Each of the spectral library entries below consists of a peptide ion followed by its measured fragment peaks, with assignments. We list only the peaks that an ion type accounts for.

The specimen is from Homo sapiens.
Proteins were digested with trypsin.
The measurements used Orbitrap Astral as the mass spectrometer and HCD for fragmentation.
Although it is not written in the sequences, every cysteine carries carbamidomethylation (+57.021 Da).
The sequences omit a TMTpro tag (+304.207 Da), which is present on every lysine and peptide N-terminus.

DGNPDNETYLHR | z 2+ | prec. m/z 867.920
110.071 39 immonium H
112.086 6 immonium R-17
158.093 12 y1-17
175.118 43 y1
295.151 15 y2-17
305.215 5 whole tag
312.176 14 y2
359.118 5 internal DNE
408.237 8 y3-17
420.240 41 b1
425.263 5 y3
456.170 6 internal PDNE
563.315 13 a3
571.297 8 y4-17
574.278 6 b3-17
591.309 25 b3
672.346 8 y5-17
689.376 17 y5
801.385 6 y6-17
803.386 25 b5
915.441 5 y7-17
917.426 5 b6
932.467 65 y7
1047.481 5 y8
1127.507 7 y9-17
1144.540 47 y9
1147.533 9 b8
1310.593 11 b9
1315.606 100 y11
1423.672 12 b10
1560.697 11 b11
Reliability: 99%

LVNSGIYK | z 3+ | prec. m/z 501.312
136.075 52 immonium Y
184.071 12 internal NS-18
202.082 2 internal NS
214.117 2 internal VN
299.183 2 y2-17^2+
305.214 10 whole tag
307.695 6 y2^2+
390.303 13 a1
418.298 47 b1
451.319 64 y1
489.373 2 a2
517.367 48 b2
603.416 1 a3
614.382 100 y2
631.409 22 b3
690.444 3 a4
700.435 3 b4-18
718.439 10 b4
727.468 4 y3
747.468 2 a5
757.451 8 b5-18
758.438 5 b5-17
775.462 60 b5
784.488 2 y4
860.550 5 a6
888.544 14 b6
Reliability: 99%

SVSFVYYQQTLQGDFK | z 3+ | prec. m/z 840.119
120.080 15 immonium F
136.075 93 immonium Y
257.124 16 internal QQ
292.129 28 internal YQ
305.215 9 whole tag
392.243 8 b1
451.319 36 y1
463.323 7 a2
491.313 22 b2
560.334 6 b3-18
578.344 17 b3
598.390 21 y2
695.403 8 y3-18
707.399 11 b4-18
713.417 14 y3
725.414 76 b4
752.421 8 y4-18
770.441 37 y4
796.492 9 a5
824.485 100 b5
898.502 16 y5
959.548 16 a6
987.550 58 b6
1011.580 10 y6
1150.618 27 b7
1278.689 6 b8
Reliability: 99%

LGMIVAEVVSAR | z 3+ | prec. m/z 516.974
175.118 59 y1
229.128 10 y2-17
316.163 11 y3-17
333.186 30 y3
418.303 32 b1
432.255 47 y4
475.317 35 b2
510.974 22 parent-18^3+
531.328 26 y5
578.365 40 a3
606.361 100 b3
660.362 61 y6
691.448 34 a4
719.443 60 b4
731.401 88 y7
818.515 10 b5
830.478 20 y8
889.551 18 b6
Reliability: 99%

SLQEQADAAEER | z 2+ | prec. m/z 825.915
158.092 6 y1-17
175.118 31 y1
242.149 3 internal LQ
258.108 3 internal QE
286.149 4 y2-18
287.136 4 y2-17
304.160 34 y2
305.213 10 whole tag
364.253 5 a1
392.244 43 b1
415.195 3 y3-18
433.201 3 y3
477.335 4 a2
487.316 5 b2-18
499.252 7 internal LQEQ
504.241 13 y4
505.328 18 b2
564.747 7 y10-18^2+
575.278 100 y5
633.396 27 b3
734.429 3 a4
762.438 3 b4
816.922 4 parent-18^2+
873.467 4 b5-17
889.398 26 y8
890.486 3 b5
961.525 5 b6
1018.446 13 y9
1076.553 15 b7
1259.578 4 y11
Reliability: 99%

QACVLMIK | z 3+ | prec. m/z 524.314
433.271 14 b1
451.317 46 y1
518.641 22 parent-17^3+
564.404 100 y2
664.344 19 b3
695.441 21 y3
735.419 9 a4
763.410 52 b4
876.496 42 b5
Reliability: 99%